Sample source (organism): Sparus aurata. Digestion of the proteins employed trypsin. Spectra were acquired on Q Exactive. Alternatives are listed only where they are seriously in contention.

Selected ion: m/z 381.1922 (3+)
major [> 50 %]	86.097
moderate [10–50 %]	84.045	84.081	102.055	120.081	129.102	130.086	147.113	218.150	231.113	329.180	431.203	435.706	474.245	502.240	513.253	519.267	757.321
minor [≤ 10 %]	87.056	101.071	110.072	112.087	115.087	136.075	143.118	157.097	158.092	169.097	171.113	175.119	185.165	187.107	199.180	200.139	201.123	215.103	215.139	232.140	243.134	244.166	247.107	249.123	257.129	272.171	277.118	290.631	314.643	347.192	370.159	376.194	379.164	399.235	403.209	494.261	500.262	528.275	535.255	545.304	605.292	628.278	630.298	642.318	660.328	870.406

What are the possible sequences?
EYRAQFEAK
How sure: 0.99

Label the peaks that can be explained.
147.113 (y1) | 218.150 (y2) | 347.192 (y3) | 494.261 (y4) | 129.102 (y1-H2O) | 130.086 (y1-NH3) | 200.139 (y2-H2O) | 201.123 (y2-NH3) | 329.180 (y3-H2O) | 605.292 (y5-NH3) | 431.203 (b3-H2O) | 502.240 (b4-H2O) | 630.298 (b5-H2O) | 102.055 (a1) | 519.267 (internal-YRAQ) | 84.045 (imm E-H2O) | 84.081 (imm K-NH3) | 101.071 (imm Q) | 112.087 (imm R-NH3) | 120.081 (imm F) | 136.075 (imm Y)

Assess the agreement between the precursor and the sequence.
The deviation from the calculated m/z of 381.1927 is -1.4 ppm.

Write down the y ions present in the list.
y1, y2, y3 and y4.